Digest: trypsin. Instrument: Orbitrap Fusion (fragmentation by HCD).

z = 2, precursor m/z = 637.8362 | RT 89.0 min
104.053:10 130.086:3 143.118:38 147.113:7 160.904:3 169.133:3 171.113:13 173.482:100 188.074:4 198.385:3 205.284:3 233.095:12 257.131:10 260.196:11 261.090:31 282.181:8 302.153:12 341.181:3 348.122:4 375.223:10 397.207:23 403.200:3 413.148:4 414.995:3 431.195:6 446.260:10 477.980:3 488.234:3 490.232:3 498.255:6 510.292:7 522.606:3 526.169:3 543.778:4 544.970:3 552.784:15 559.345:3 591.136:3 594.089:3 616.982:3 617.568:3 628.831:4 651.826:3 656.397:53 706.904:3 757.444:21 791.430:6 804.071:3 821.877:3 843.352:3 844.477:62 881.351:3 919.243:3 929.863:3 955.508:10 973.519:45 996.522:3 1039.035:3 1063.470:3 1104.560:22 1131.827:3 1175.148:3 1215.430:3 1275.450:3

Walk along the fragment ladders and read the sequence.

For precursor m/z 637.8362 and charge 2+: neutral mass 1273.658 Da.

y ladder (C-terminus first), start = water + proton (19.018):
y1 147.113: +128.095 = K
y2 260.196: +113.083 = L/I
y3 375.223: +115.027 = D
y4 446.260: +71.037 = A
y5 559.345: +113.085 = L/I
y6 656.397: +97.052 = P
y7 757.444: +101.047 = T
y8 844.477: +87.033 = S
y9 973.519: +129.042 = E
y10 1104.560: +131.041 = M
Last y ion to MH+: 170.11 = possibly A + V, or G + L/I

b series from the N-terminal end, starting value H+ (1.007):
b2 171.113: +170.106 = possibly A + V, or G + L/I
b3 302.153: +131.040 = M
b4 431.195: +129.042 = E

So far the sequence reads [gap 170.106]MESTPLADLK, with masses in place of the unread parts. Mass does not tell L from I, so L stands for either.

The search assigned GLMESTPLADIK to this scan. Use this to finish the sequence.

Gap 170.106 -> GL (170.106)
Whole peptide: calculated 1273.659 Da, measured 1273.658.

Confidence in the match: 99%
Identified fragments:
| m/z | ion |
|---|---|
| 104.053 | immonium M |
| 130.086 | y1-NH3 |
| 143.118 | a2 |
| 147.113 | y1 |
| 171.113 | b2 |
| 233.095 | internal ME-CO |
| 260.196 | y2 |
| 261.090 | internal ME |
| 282.181 | internal PLA |
| 302.153 | b3 |
| 348.122 | internal MES |
| 375.223 | y3 |
| 397.207 | internal PLAD |
| 403.200 | a4 |
| 431.195 | b4 |
| 446.260 | y4 |
| 510.292 | internal PLADI |
| 543.778 | y10-H2O^2+ |
| 552.784 | y10^2+ |
| 559.345 | y5 |
| 628.831 | p-H2O^2+ |
| 656.397 | y6 |
| 757.444 | y7 |
| 844.477 | y8 |
| 955.508 | y9-H2O |
| 973.519 | y9 |
| 1104.560 | y10 |